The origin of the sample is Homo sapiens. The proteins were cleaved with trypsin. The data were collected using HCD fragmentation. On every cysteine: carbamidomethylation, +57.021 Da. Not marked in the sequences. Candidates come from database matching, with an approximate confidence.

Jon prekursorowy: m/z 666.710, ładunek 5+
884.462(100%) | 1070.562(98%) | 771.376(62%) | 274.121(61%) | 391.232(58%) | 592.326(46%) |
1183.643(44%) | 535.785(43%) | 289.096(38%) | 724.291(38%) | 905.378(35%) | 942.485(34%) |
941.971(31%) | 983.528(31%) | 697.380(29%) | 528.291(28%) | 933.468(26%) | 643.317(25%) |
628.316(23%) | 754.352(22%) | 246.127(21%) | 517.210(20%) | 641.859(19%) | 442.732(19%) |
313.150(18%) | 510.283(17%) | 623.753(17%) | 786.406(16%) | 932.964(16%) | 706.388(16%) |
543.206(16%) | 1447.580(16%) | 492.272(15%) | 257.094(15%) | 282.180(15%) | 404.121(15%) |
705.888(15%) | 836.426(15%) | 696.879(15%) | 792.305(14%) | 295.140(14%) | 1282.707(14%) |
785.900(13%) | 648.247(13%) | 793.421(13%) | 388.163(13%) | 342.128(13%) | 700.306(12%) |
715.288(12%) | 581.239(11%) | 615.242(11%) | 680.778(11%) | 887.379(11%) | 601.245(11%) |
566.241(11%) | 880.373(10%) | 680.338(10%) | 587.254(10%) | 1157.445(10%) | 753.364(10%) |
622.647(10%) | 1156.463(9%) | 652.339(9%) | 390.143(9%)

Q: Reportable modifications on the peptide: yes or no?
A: None.

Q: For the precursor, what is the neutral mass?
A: Result 3328.514 Da; calc: (m/z − 1.00728) × 5.

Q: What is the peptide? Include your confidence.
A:
1. ICQDMKEPEDNSPNTCQVISVIQDHPFK [almost certain, 99%]

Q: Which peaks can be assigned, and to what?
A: a2 (246.127), b2 (274.121), CQ internal (289.096), PNT-H2O internal (295.140), PNT internal (313.150), PED internal (342.128), CQV internal (388.163), TCQ internal (390.143), y3 (391.232), CQD internal (404.121), y7++ (442.732), y8++ (492.272), y4-H2O (510.283), b4 (517.210), y4 (528.291), y9++ (535.785), PEDNS internal (543.206), b9++ (566.241), y10++ (592.326), b10-NH3++ (615.242), b10++ (623.753), y16+++ (628.316), y11++ (641.859), y5 (643.317), b5 (648.247), b11++ (680.778), y12-H2O++ (696.879), y12-NH3++ (697.380), PNTCQV internal (700.306), y12++ (705.888), y12++ isotope (706.388), b12-H2O++ (715.288), b12++ (724.291), y6-H2O (753.364), y6-NH3 (754.352), y6 (771.376), y13++ (785.900), y13++ isotope (786.406), y14++ (836.426), b15++ (880.373), y7 (884.462), b7-H2O (887.379), b7 (905.378), y16-H2O++ (932.964), y16-NH3++ (933.468), y16++ (941.971), y8 (983.528), y9 (1070.562), y10 (1183.643), y11 (1282.707), b12 (1447.580)

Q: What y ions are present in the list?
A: y3, y4, y5, y6, y7, y8, y9, y10, y11, y12, y13, y14 and y16.

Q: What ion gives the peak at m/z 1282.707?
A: Ion: y11. m/z: 1282.707. Corresponds to the last 11 residues (VISVIQDHPFK), charge 1+.

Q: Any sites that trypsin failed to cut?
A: 1, located after K6.